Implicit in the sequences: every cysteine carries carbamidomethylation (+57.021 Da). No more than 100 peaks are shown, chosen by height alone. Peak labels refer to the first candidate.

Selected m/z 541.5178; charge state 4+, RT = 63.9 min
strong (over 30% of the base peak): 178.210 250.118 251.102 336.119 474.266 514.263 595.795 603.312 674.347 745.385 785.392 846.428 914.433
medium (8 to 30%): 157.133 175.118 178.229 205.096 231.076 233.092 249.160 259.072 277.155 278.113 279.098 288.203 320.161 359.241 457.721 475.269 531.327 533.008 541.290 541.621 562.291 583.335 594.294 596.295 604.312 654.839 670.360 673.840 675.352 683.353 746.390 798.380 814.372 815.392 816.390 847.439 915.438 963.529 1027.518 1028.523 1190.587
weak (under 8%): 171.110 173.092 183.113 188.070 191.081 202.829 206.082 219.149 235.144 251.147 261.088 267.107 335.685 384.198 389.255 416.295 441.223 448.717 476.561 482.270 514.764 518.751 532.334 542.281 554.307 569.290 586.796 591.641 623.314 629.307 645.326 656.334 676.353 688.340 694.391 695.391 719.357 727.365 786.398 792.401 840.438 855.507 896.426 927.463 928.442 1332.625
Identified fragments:
* 175.118 = y(1)
* 250.118 = a(2)
* 261.088 = b(2)-17
* 278.113 = b(2)
* 288.203 = y(2)
* 359.241 = y(3)
* 441.223 = GFVH internal
* 474.266 = y(4)
* 475.269 = y(4) isotope
* 603.312 = y(5)
* 604.312 = y(5) isotope
* 629.307 = y(16)^3
* 656.334 = y(6)-18
* 674.347 = y(6)
* 675.352 = y(6) isotope
* 676.353 = y(6) 2nd isotope
* 727.365 = y(7)-18
* 745.385 = y(7)
* 746.390 = y(7) isotope
* 846.428 = y(8)
* 847.439 = y(8) isotope
* 1332.625 = y(11)
First choice: NYGFVHIEDK[+114.0429]TAAEDAIR
Estimated confidence: 0.99
Chemical formula: C94H143N27O32
Calculated mass: 2162.0392 Da
Share of listed intensity explained: 33%
Bonds covered: 10 of 17
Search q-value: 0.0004
Observed mass: 2162.042 Da
Order not shown by the fragments: N1-Y2, G3-I7, E8-K10

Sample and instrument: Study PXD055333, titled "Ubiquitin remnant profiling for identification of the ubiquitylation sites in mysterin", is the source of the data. Sampled organism(s): Homo sapiens. The study maps ubiquitylation sites in the ubiquitin ligase mysterin by ubiquitin remnant (K-ε-GG) profiling. HEK293T cells transiently expressed FLAG-tagged wild-type mysterin or its RING finger, RZ finger, ATPase, or combined mutants, or an empty mock control, each in duplicate. Sample conditions: strain: HEK293T; material: cells; genotype: mysterin RZ finger mutant (H4509A) overexpression; extract: K-ε-GG ubiquitin remnant peptide enrichment. Proteolysis: trypsin. Fragmentation was carried out by HCD, with Orbitrap Fusion Lumos as the instrument.